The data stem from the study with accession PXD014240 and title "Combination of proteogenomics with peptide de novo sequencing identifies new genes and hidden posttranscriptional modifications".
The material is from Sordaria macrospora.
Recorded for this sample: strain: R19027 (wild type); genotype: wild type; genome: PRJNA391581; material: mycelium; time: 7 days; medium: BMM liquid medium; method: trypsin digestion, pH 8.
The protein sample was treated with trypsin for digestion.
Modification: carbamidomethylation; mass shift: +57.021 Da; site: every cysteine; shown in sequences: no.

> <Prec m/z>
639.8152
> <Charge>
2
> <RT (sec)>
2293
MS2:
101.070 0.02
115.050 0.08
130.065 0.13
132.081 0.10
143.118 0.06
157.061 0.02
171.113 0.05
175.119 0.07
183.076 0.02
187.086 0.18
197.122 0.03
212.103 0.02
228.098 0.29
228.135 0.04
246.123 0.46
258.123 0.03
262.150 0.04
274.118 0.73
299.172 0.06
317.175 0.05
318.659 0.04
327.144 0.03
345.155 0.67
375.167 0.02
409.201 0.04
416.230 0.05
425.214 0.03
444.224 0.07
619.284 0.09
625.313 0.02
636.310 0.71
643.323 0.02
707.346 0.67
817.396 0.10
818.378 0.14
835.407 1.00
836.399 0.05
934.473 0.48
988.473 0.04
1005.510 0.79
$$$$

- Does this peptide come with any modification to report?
  None.

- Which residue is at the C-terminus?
  Residue: arginine (R).

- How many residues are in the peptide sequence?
  The peptide has 11 residues.

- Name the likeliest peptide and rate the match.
  SWAVQAPNYSR
ID confidence: firm, 99%

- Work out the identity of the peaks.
  imm(Q): 101.070
int AV-CO: 143.118
int AV: 171.113
y1: 175.119
int PN: 212.103
int VQ: 228.135
a2: 246.123
int WA: 258.123
y2: 262.150
b2: 274.118
int AVQ: 299.172
y5++: 318.659
b3-H2O: 327.144
b3: 345.155
int PNY: 375.167
y7-H2O++: 409.201
a4: 416.230
y3: 425.214
b4: 444.224
y5-NH3: 619.284
b6-H2O: 625.313
y5: 636.310
b6: 643.323
y6: 707.346
y7-H2O: 817.396
y7-NH3: 818.378
y7: 835.407
b8-H2O: 836.399
y8: 934.473
y9: 1005.510

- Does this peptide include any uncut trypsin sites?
  Zero.

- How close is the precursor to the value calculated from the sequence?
  The calculated m/z comes out at 639.8149, for an error of +0.4 ppm.

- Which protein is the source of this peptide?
  Uncharacterized protein (SMACR_08461, A0A8S8ZEN4), residues 443 to 453.

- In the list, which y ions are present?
  y1, y2, y3, y5, y6, y7, y8 and y9.